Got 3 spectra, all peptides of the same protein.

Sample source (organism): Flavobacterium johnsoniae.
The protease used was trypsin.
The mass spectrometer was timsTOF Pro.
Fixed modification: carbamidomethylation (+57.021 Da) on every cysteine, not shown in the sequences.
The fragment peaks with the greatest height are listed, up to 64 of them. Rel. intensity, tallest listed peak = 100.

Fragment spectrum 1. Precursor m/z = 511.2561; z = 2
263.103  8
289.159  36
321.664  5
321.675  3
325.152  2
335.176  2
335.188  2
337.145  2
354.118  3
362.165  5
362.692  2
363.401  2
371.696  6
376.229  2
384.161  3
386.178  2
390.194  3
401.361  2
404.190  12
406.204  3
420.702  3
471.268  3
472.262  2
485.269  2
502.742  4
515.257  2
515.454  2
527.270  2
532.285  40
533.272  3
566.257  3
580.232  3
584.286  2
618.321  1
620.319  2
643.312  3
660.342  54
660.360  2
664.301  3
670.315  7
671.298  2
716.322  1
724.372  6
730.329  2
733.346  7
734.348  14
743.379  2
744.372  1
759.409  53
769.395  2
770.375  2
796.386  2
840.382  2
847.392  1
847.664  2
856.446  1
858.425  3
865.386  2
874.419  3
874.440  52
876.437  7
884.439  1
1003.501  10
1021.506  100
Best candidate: FDVQKDNR
Assignment confidence: 99%
Alternatives: none found
Fragment ions: 263.103 = b2+, 289.159 = y2+, 321.675 = y5-H2O++, 362.165 = b3+, 371.696 = y6-NH3++, 386.178 = y3-H2O+, 404.190 = y3+, 502.742 = p-NH3++, 515.257 = y4-NH3+, 532.285 = y4+, 618.321 = b5+, 643.312 = y5-NH3+, 660.342 = y5+, 716.322 = b6-NH3+, 733.346 = b6+, 759.409 = y6+, 847.392 = b7+, 874.440 = y7+, 1021.506 = p+

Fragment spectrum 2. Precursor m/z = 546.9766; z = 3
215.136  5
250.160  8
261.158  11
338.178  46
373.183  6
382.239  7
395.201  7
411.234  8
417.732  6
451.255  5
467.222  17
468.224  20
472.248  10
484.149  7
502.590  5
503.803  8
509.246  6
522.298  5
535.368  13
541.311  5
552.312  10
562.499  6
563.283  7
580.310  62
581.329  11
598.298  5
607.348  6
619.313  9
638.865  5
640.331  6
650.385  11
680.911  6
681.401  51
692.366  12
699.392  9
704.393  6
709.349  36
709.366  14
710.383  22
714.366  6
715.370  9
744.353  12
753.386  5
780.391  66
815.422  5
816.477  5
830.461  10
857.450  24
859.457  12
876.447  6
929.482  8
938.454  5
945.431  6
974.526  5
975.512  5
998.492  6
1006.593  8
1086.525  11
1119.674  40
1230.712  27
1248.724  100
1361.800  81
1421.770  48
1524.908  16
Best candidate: GGYLQ[+0.9840]IDKLDFIKK
Assignment confidence: 95%
Alternatives: none found
Fragment ions: 373.183 = b4-H2O+, 382.239 = y6++, 503.803 = y8++, 535.368 = y4+, 650.385 = y5+, 681.401 = y11++, 876.447 = b8+, 1006.593 = y8+, 1086.525 = b10-H2O+, 1119.674 = y9+, 1230.712 = y10-H2O+, 1248.724 = y10+, 1361.800 = y11+

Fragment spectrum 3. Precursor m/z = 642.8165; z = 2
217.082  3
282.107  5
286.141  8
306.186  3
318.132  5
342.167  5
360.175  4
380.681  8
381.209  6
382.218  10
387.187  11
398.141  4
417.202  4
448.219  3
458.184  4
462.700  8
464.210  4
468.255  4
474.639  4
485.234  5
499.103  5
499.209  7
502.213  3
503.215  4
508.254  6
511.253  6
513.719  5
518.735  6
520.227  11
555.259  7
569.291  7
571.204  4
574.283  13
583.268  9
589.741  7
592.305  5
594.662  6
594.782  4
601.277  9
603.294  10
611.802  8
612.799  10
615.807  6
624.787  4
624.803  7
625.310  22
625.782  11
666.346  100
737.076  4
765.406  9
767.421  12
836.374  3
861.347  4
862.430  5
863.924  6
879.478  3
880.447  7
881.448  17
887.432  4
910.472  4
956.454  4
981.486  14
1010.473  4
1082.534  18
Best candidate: TTTTDVPTSFSK
Assignment confidence: 99%
Alternatives: none found
Fragment ions: 217.082 = int TD, 286.141 = b3-H2O+, 318.132 = int TTD, 381.209 = y3+, 387.187 = b4-H2O+, 468.255 = y4+, 502.213 = b5-H2O+, 520.227 = b5+, 569.291 = y5+, 592.305 = y11++, 601.277 = b6-H2O+, 666.346 = y6+, 765.406 = y7+, 862.430 = y8-H2O+, 880.447 = y8+, 981.486 = y9+, 1082.534 = y10+

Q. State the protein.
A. Porin (SAMN05444388_101124, A0A1M5FVJ1).

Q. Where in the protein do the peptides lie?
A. FDVQKDNR (40-47), GGYLQIDKLDFIKK (141-154), TTTTDVPTSFSK (319-330).

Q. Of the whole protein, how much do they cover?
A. 34 of its 483 residues (7%).